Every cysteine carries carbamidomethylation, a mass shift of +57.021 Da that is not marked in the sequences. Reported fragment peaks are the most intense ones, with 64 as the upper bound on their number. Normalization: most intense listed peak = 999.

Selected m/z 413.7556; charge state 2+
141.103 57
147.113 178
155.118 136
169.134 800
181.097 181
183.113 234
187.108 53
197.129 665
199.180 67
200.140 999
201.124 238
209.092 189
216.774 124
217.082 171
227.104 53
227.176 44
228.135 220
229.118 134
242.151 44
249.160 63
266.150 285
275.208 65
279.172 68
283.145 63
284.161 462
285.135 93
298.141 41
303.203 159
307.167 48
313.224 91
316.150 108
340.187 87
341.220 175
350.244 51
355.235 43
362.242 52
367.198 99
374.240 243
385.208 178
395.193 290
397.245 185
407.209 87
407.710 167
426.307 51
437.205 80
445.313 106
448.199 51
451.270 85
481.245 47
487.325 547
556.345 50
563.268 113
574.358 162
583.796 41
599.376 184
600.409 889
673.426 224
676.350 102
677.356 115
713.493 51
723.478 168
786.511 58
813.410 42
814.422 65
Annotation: none made
Suggested sequence: no reliable match
Precursor neutral mass: 825.497 Da
Several fragments fit a peptide of similar m/z: EPIDIVEGIKK/3 at m/z 414.24, with y1 147.113, b2 227.104, y2 275.208, b3 340.187, y4 445.313, y5 574.358, y6 673.426, y7 786.511

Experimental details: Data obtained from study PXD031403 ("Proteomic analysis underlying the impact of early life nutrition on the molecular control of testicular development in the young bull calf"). Source organism: Bos taurus. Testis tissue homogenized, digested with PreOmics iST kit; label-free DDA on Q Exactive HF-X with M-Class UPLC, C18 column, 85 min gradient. Conditions of this sample: material: testes parenchyma. Protease: trypsin. The fragmentation method was HCD.